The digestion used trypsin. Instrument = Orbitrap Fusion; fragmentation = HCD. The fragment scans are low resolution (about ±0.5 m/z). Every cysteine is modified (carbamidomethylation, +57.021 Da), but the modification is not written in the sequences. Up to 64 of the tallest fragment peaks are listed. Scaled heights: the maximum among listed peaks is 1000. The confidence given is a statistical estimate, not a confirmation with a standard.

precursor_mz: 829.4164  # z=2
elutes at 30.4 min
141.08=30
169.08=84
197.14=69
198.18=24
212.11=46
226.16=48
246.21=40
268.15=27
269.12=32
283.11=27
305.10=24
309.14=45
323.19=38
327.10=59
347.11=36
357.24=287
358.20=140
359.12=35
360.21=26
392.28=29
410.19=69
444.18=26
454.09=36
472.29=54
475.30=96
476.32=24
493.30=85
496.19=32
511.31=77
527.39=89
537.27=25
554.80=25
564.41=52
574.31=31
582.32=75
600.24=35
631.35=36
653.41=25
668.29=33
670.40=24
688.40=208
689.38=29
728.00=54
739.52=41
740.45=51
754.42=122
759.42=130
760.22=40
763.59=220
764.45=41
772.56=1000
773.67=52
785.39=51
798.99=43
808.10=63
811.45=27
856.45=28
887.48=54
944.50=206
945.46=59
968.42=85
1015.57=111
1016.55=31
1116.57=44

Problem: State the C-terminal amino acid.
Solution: Alanine, symbol A.

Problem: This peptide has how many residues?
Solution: Residue count: 18.

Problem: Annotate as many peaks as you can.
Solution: y17 2+ at 772.56, y17-H2O 2+ at 763.59, y7 at 688.40, y10 at 944.50, y8 at 759.42, y11 at 1015.57, y4 at 475.30, y10 13C at 945.46, y9 at 887.48, b2 at 212.11, y12 at 1116.57, y2 at 246.21, y8 13C at 760.22, y6 at 631.35, y3 at 347.11, y11 13C at 1016.55, y5 at 574.31, y7 13C at 689.38, b3 at 283.11, y7-H2O at 670.40, y4 13C at 476.32

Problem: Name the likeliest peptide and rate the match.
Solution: (+43.01)-APAGTTTAGQAGGVQTRA
Reliability: highly likely, 85%

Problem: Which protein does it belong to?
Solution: Biopolymer transport protein ExbB (HKX05_04180, A0A7Y7QV49, Sphingomonas sanguinis), residues 247 to 264 (other genes whose proteins hold it: 2).

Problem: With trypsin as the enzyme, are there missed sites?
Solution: Uncut after R17; total 1.

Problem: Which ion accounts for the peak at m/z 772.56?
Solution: The signal at m/z 772.56 is annotated y17 2+: the last 17 residues (PAGTTTAGQAGGVQTRA), charge 2+.

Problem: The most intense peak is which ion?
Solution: m/z 772.56 is labelled y17 2+, which refers to the last 17 residues (PAGTTTAGQAGGVQTRA), charge 2+.